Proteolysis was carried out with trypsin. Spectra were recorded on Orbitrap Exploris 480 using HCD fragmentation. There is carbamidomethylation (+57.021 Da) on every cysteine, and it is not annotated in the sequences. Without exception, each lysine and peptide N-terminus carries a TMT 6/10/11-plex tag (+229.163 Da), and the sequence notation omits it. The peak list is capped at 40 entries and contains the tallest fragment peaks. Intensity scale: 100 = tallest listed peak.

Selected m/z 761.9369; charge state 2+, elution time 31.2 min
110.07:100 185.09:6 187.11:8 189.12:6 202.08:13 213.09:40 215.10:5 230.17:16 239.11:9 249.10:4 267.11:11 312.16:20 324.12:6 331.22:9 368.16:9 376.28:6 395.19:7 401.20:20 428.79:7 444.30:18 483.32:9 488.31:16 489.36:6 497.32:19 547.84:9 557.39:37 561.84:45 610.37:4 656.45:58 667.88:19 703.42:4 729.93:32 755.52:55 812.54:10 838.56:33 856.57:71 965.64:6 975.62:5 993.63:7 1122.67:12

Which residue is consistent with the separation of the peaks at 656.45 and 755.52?
The gap equals 99.07 and corresponds to valine (V), which has a residue mass of 99.07.

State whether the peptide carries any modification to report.
The answer is no.

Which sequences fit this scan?
TIIVVTHEPDVA, probability 99%

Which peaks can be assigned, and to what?
m/z 189.12: y2
m/z 401.20: y4
m/z 331.22: b1
m/z 444.30: b2
m/z 557.39: b3
m/z 656.45: b4
m/z 755.52: b5
m/z 856.57: b6
m/z 993.63: b7
m/z 497.32: b7++
m/z 1122.67: b8
m/z 561.84: b8++
m/z 610.37: b9++
m/z 667.88: b10++
m/z 838.56: b6-H2O
m/z 975.62: b7-H2O
m/z 488.31: b7-H2O++
m/z 965.64: a7
m/z 185.09: internal PD-CO
m/z 187.11: internal DV-CO
m/z 213.09: internal PD
m/z 215.10: internal DV
m/z 239.11: internal TH
m/z 249.10: internal HE-H2O
m/z 267.11: internal HE
m/z 312.16: internal PDV
m/z 368.16: internal THE
m/z 110.07: H immonium
m/z 230.17: tag ion

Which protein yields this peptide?
ABC transporter ATP-binding protein (EG352_10480, A0A1Z3W3U4, Chryseobacterium indologenes), residues 193 to 204 (other genes whose proteins hold it: 5).

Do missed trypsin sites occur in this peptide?
The peptide contains none.

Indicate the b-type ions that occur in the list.
b1, b2, b3, b4, b5, b6, b7, b8, b9 and b10.

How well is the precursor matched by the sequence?
A theoretical m/z of 761.9376 puts the error at -0.9 ppm.